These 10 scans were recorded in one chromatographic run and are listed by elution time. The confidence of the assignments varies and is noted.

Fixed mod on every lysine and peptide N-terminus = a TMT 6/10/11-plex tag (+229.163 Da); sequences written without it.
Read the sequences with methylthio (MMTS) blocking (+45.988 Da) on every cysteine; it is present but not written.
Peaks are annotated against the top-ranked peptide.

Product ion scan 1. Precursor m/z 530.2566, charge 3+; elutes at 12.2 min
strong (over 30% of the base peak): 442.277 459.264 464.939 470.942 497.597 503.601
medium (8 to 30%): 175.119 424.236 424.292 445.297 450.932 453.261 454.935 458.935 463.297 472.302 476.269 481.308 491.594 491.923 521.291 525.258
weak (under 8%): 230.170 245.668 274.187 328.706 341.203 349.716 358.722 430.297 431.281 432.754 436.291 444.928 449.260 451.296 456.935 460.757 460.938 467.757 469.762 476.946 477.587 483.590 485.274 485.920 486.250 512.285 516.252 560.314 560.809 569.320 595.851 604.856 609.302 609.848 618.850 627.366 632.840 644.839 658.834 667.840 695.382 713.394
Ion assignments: 497.60 (precursor-H3PO4 3+); 442.28 (y4); 175.12 (y1); 525.26 (b7-H3PO4 2+); 349.72 (b4-H3PO4 2+); 695.38 (y7-H3PO4); 230.17 (intact tag); 609.30 (b9-H3PO4 2+); 658.83 (b10-H3PO4 2+); 274.19 (y2); 469.76 (y9-H3PO4 2+)
Interpretation: S(ph)RSRPSS(ph)PAVR
Assignment confidence: possible
Also possible: SRS(ph)RPSS(ph)PAVR (unlikely); S(ph)RS(ph)RPSSPAVR (unlikely); S(ph)RSRPS(ph)SPAVR (unlikely)
The site of the modification is ambiguous.
Source protein: Zinc finger Ran-binding domain-containing protein 2 (Zranb2, Q9R020) | Protein positions: 288-298

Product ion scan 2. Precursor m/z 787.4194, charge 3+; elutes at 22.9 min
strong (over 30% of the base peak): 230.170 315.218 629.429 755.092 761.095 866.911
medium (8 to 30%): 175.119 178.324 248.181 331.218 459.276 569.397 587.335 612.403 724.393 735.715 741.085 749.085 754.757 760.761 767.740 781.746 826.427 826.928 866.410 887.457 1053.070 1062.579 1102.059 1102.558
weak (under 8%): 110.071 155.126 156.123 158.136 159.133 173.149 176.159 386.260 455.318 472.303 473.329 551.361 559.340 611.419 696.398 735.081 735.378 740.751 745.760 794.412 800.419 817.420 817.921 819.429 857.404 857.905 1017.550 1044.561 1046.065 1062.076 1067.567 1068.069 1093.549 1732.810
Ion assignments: 629.43 (y3); 315.22 (y3 2+); 866.91 (b9 2+ isotope); 230.17 (intact tag); 866.41 (b9 2+); 781.75 (precursor-NH3 3+); 175.12 (y1); 754.76 (precursor-H3PO4 3+); 587.34 (b3); 612.40 (y3-NH3); 887.46 (y9 2+); 459.28 (b2); 724.39 (b4); 331.22 (b1); 857.91 (b9-H2O 2+ isotope); 551.36 (y5 2+); 559.34 (a3); 611.42 (y3-H2O); 696.40 (a4); 110.07 (immonium H); 857.40 (b9-H2O 2+)
Interpretation: TQQHY(ph)YEKDPKR
Assignment confidence: possible
Also possible: TQQHYY(ph)EKDPKR (possible)
The site of the modification is ambiguous.

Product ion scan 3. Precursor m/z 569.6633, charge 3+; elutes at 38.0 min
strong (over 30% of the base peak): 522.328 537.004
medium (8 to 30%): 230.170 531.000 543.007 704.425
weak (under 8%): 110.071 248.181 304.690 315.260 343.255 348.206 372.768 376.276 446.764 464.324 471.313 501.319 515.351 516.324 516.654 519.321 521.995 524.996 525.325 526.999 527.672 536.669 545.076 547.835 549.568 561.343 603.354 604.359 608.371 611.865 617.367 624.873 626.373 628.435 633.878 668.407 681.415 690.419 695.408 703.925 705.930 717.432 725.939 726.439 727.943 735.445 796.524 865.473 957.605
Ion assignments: 537.00 (precursor-H3PO4 3+); 230.17 (intact tag); 376.28 (y1); 471.31 (b2); 343.26 (b1); 633.88 (y9-H3PO4 2+); 628.44 (y3-NH3); 372.77 (y4 2+); 110.07 (immonium H); 617.37 (b9-H3PO4 2+); 608.37 (b3); 515.35 (y2-NH3); 315.26 (a1); 348.21 (b4 2+); 695.41 (b4); 304.69 (b3 2+); 501.32 (y7-H3PO4 2+); 865.47 (b6-H3PO4)
Interpretation: LQHST(ph)SVLRK
Assignment confidence: possible
Also possible: LQHSTS(ph)VLRK (possible)
The site of the modification is ambiguous.
Source protein: IQ motif and SEC7 domain-containing protein 1 (Iqsec1, Q8R0S2) | Protein positions: 83-92

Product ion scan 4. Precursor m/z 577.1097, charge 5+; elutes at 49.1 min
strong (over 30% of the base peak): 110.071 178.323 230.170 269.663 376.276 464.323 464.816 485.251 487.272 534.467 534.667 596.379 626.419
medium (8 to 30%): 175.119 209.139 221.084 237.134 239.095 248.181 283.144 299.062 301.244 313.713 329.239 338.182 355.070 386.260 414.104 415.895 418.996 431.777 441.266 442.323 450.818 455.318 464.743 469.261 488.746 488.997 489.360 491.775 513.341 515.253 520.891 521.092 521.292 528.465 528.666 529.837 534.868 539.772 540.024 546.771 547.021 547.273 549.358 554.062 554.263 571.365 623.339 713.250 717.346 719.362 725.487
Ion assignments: 230.17 (intact tag); 376.28 (y1); 626.42 (y3); 487.27 (b3-H3PO4); 110.07 (immonium H); 489.36 (y2); 529.84 (y7 2+); 725.49 (y4); 431.78 (y5 2+); 313.71 (y3 2+); 515.25 (b7 2+)
Interpretation: SST(ph)PPLHVHVDENTPVHVHIK
Assignment confidence: possible
Also possible: SS(ph)TPPLHVHVDENTPVHVHIK (unlikely); S(ph)STPPLHVHVDENTPVHVHIK (unlikely)
The site of the modification is ambiguous.

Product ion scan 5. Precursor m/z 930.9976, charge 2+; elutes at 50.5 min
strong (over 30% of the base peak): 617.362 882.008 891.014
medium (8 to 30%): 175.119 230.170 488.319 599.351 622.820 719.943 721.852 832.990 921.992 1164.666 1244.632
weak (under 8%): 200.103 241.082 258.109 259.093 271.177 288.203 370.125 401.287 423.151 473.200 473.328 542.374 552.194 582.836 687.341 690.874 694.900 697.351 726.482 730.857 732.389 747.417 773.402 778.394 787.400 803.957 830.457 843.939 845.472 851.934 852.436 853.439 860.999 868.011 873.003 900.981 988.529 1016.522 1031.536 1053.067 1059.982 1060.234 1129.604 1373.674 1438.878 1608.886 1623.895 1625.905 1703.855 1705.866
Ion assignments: 882.01 (precursor-H3PO4 2+); 617.36 (y5); 921.99 (precursor-H2O 2+); 1244.63 (b6); 175.12 (y1); 230.17 (intact tag); 488.32 (y4); 622.82 (b6 2+); 721.85 (b8-H2O 2+); 599.35 (y5-H2O); 845.47 (y7); 778.39 (b9-H2O 2+); 1016.52 (b4); 1031.54 (y9); 732.39 (y6); 730.86 (b8 2+); 843.94 (b10 2+); 830.46 (b2); 787.40 (b9 2+); 687.34 (b7 2+); 1373.67 (b7); 473.20 (b1); 988.53 (a4); 1129.60 (b5); 401.29 (y3); 271.18 (y2-NH3); 694.90 (y10 2+); 288.20 (y2)
Interpretation: Y(ph)KGELDESLLR
Assignment confidence: confident
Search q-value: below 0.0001 | Source protein: Myomesin-1 (Myom1, Q62234) | Protein positions: 353-363 | Stretches of unproven order: G3-E4

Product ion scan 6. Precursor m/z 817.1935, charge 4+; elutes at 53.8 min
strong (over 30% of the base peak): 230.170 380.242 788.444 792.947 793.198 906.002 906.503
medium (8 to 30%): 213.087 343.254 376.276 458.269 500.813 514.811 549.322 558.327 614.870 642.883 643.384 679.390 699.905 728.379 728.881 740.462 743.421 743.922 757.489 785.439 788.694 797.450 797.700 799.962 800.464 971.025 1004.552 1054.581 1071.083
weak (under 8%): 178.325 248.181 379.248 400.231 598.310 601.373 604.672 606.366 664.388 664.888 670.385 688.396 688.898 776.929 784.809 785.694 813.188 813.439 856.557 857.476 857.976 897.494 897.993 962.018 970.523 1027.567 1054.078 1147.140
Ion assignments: 906.50 (y15 2+ isotope); 906.00 (y15 2+); 380.24 (b3 2+); 230.17 (intact tag); 679.39 (b9-H3PO4 2+); 800.46 (y13 2+ isotope); 757.49 (y4); 458.27 (b5-H3PO4 2+); 799.96 (y13 2+); 376.28 (y1); 743.92 (y12 2+ isotope); 728.88 (b9 2+ isotope); 740.46 (y4-NH3); 743.42 (y12 2+); 971.03 (b15-H3PO4 2+); 514.81 (b6-H3PO4 2+); 728.38 (b9 2+); 558.33 (b7-H3PO4 2+); 614.87 (b8-H3PO4 2+); 643.38 (y10 2+ isotope); 642.88 (y10 2+); 699.91 (y11 2+); 897.99 (y15-NH3 2+ isotope); 857.98 (y14 2+ isotope); 598.31 (b7-H2O 2+); 962.02 (y16-NH3 2+); 856.56 (y5); 970.52 (y16 2+); 897.49 (y15-NH3 2+); 857.48 (y14 2+); 379.25 (y4 2+)
Interpretation: GKDSS(ph)ISLEPDLSNGGSNIVPQRK
Assignment confidence: possible
Also possible: GKDS(ph)SISLEPDLSNGGSNIVPQRK (possible)
The site of the modification is ambiguous.
Source protein: Cardiomyopathy-associated protein 5 (Cmya5, Q70KF4) | Protein positions: 262-285

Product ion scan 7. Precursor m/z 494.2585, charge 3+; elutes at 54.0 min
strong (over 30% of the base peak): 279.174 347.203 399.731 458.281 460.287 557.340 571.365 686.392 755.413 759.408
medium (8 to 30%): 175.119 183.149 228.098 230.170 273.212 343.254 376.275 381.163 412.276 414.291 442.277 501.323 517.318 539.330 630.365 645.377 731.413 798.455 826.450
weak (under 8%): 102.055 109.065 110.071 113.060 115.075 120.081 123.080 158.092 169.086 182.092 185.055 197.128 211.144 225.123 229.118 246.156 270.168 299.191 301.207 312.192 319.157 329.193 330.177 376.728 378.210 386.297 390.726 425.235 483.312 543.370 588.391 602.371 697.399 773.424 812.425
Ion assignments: 557.34 (y5); 458.28 (b2); 755.41 (b5-H3PO4); 571.37 (b3); 347.20 (y3); 460.29 (y4); 686.39 (b4); 279.17 (y5 2+); 539.33 (y5-H2O); 826.45 (b6-H3PO4); 230.17 (intact tag); 183.15 (internal PI-CO); 175.12 (y1); 343.25 (b1); 442.28 (y4-H2O); 246.16 (y2); 270.17 (y5-H2O 2+); 543.37 (a3); 211.14 (internal PI); 330.18 (y3-NH3); 697.40 (y7-H3PO4); 229.12 (internal DI); 329.19 (y3-H2O); 812.43 (y8-H3PO4); 312.19 (internal PIT); 158.09 (y1-NH3)
Interpretation: LDIDS(ph)APITAR
Assignment confidence: confident
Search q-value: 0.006 | Source protein: Pyruvate kinase PKM (Pkm, P52480) | Protein positions: 33-43 | Stretches of unproven order: S5-A6

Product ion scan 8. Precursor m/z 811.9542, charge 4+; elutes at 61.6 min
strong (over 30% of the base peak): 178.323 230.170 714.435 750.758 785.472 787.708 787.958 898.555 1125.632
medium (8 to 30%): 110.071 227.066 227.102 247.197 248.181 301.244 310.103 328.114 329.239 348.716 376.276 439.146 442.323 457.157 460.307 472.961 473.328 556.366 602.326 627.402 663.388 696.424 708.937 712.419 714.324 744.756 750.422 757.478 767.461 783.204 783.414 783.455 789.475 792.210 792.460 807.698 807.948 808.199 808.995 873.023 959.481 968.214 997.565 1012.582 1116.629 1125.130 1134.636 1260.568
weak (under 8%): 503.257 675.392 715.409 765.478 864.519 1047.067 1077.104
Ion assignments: 785.47 (b6); 230.17 (intact tag); 898.56 (b7); 714.44 (b5); 376.28 (y1); 329.24 (b1); 696.42 (b5-H2O); 627.40 (b4); 556.37 (b3); 808.20 (precursor-NH3 4+ 2nd isotope); 442.32 (b2); 807.70 (precursor-NH3 4+); 807.95 (precursor-NH3 4+ isotope); 767.46 (b6-H2O); 301.24 (a1); 757.48 (a6); 663.39 (y4)
Interpretation: VLNASAIPEGQY(ph)IDSKKASEK
Assignment confidence: possible
Also possible: VLNASAIPEGQYIDS(ph)KKASEK (possible)
The site of the modification is ambiguous.
Source protein: Myosin-2 (Myh2, G3UW82) | Protein positions: 731-751

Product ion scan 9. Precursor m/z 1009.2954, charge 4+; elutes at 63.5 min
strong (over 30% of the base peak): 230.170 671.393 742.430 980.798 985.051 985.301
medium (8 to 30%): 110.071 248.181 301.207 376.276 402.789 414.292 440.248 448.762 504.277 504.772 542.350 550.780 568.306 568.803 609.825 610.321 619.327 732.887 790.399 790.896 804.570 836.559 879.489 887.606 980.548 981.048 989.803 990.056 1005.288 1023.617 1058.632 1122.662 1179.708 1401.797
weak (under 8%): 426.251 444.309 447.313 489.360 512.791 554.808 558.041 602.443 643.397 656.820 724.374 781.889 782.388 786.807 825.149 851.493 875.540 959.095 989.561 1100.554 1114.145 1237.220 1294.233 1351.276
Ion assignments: 742.43 (b5); 230.17 (intact tag); 671.39 (b4); 376.28 (y1); 568.80 (b8 2+ isotope); 790.90 (b12 2+ isotope); 568.31 (b8 2+); 110.07 (immonium H); 440.25 (b6 2+); 879.49 (b6); 402.79 (y3 2+); 836.56 (y9-H3PO4 2+); 504.28 (b7 2+); 610.32 (b9-NH3 2+); 1058.63 (y13-H3PO4 2+); 804.57 (y3); 732.89 (b11 2+); 542.35 (b3); 1122.66 (y14-H3PO4 2+); 887.61 (y4-H3PO4); 790.40 (b12 2+); 609.83 (b9-H2O 2+); 301.21 (b1); 414.29 (b2); 447.31 (y2); 851.49 (a6); 782.39 (b12-NH3 2+ isotope); 444.31 (y4-H3PO4 2+); 724.37 (b11-NH3 2+); 781.89 (b12-NH3 2+); 1294.23 (y17-H3PO4 2+); 643.40 (a4)
Interpretation: ALQEAHQQTLDDLQAEEDKVNTLT(ph)KAK
Assignment confidence: confident
Stretches of unproven order: T9-D11, L13-T24

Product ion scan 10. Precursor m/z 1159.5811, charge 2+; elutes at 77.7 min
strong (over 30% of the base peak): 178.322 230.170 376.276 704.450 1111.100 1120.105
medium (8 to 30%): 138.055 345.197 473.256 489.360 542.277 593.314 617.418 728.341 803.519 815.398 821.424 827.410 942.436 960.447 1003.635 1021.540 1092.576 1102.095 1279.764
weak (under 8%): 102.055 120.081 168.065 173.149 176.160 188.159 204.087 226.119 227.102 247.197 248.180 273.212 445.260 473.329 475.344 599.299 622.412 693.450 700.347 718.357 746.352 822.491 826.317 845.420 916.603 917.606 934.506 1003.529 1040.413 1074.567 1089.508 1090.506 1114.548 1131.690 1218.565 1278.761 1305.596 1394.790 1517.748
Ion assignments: 376.28 (y1); 230.17 (intact tag); 704.45 (y4); 345.20 (b1); 942.44 (b7-H3PO4); 542.28 (b3-H3PO4); 489.36 (y2); 728.34 (b5-H3PO4); 803.52 (y5); 473.26 (b2); 617.42 (y3); 1003.64 (y7); 827.41 (b6-H3PO4); 120.08 (immonium F); 445.26 (a2); 1040.41 (b7); 1278.76 (y9); 1090.51 (b8-H3PO4 isotope); 599.30 (b4-H3PO4); 1089.51 (b8-H3PO4); 826.32 (b5); 1131.69 (y8); 916.60 (y6); 102.06 (immonium E)
Interpretation: DQS(ph)GEVDFQSLVSQLK
Assignment confidence: probable
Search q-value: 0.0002 | Source protein: Phosphorylase b kinase regulatory subunit alpha, skeletal muscle isoform (Phka1, P18826) | Protein positions: 757-772 | Stretches of unproven order: S3-E5, V6-D7

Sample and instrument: In terms of species, the sample is from Mus musculus. The study asks how the natural compound Corylin delays aging in mice, using proteome, phosphoproteome and lysine acetylome profiling of quadriceps, kidney and liver from male and female mice. Young, aged, and aged Corylin-treated mice are compared, with samples multiplexed by TMT 10-plex labeling alongside a pooled reference channel. These runs are the phosphoproteome part. Sample details: strain: C57BL/6J; material: quadriceps muscle; extract: TiO2 phosphopeptide enrichment (acetyl-lysine flow-through); sex: male; mixed groups: young, aged, aged + Corylin, pooled reference. The digestion used trypsin. Mass spectrometer: Orbitrap Fusion Lumos.